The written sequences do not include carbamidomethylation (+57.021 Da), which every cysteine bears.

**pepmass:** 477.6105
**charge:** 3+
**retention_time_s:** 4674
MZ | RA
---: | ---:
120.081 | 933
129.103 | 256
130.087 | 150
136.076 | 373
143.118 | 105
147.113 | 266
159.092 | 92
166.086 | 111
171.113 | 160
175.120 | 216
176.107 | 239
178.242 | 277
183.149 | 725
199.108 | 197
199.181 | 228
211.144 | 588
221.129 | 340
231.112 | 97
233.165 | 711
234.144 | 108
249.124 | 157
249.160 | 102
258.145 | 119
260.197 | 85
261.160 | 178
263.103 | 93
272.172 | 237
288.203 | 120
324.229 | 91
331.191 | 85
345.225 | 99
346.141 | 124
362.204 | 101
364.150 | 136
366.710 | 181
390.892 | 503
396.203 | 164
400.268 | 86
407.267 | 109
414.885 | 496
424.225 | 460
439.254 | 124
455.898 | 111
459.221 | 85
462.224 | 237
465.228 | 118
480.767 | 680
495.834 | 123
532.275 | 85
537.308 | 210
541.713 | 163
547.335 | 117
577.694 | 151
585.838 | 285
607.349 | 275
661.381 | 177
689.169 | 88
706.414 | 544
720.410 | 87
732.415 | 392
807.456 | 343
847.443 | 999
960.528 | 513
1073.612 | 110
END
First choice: LFPLIDANFKPR
Conf.: favoured, 75%
Also possible: LFPIIDANFKPR (outside chance, 20%)
Precursor neutral mass: 1429.810 Da
Identified fragments (top candidate): y7 (847.44); imm F (120.08); internal PL-CO (183.15); a2 (233.17); y8^2 (480.77); internal PL (211.14); y8 (960.53); y10^3 (390.89); y7^2 (424.23); y6 (732.42); y10^2 (585.84); y2 (272.17); y1 (175.12); y9^2 (537.31); y6^2 (366.71); b2 (261.16); y5 (661.38); internal PLID (439.25); y4 (547.34); y9 (1073.61); internal PLI (324.23); y3 (400.27); y5^2 (331.19)
Probable co-eluting peptide: FTVAEFIK [z=2] - y1 (147.11); b2 (249.12); y2 (260.20); y3 (407.27); y5 (607.35); y6 (706.41); y7 (807.46)

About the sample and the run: Sampled organism(s): Moorella thermoacetica ATCC 39073. Conditions of this sample: strain: ATCC 39073. The digesting enzyme was trypsin. Mass spectrometer: Orbitrap Fusion Lumos. Fragmentation method: HCD.